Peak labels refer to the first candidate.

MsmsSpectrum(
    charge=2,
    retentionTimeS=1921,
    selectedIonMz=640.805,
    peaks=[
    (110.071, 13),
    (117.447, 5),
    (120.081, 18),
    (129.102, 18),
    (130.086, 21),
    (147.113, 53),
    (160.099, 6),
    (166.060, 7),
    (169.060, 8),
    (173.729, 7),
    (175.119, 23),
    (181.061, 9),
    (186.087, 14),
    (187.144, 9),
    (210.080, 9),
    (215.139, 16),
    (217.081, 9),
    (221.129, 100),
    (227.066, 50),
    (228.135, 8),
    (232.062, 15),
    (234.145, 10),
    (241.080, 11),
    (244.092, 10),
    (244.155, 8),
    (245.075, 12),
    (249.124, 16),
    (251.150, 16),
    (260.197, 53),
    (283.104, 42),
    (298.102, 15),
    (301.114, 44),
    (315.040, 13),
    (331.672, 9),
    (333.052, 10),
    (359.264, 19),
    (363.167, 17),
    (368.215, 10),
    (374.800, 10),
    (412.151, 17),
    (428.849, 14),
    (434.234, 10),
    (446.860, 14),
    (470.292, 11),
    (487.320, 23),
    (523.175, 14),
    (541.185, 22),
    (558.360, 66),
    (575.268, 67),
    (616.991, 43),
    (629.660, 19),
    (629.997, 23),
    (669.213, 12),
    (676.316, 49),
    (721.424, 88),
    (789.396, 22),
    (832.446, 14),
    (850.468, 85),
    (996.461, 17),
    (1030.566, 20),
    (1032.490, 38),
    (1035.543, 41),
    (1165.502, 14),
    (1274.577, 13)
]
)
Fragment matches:
147.113,y1
260.197,y2
359.264,y3
487.320,y4
558.360,y5
721.424,y6
850.468,y7
1035.543,y9
245.075,b2
129.102,y1-H2O
130.086,y1-NH3
470.292,y4-NH3
832.446,y7-H2O
227.066,b2-H2O
412.151,b4-H2O
541.185,b5-H2O
217.081,a2
301.114,int DGQ
363.167,int YAQ
Best hit: EDGQEYAQVIK picked at isotope +1 (0.75) or EDGQ(+0.98)EYAQVIK (0.15)
The extra dalton could be deamidation or an isotope peak.
Observed mass: 1279.595 Da (M+1 peak)

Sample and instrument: Sample organism: Homo sapiens. Proteins were subjected to digestion with trypsin. Precursors were fragmented using HCD.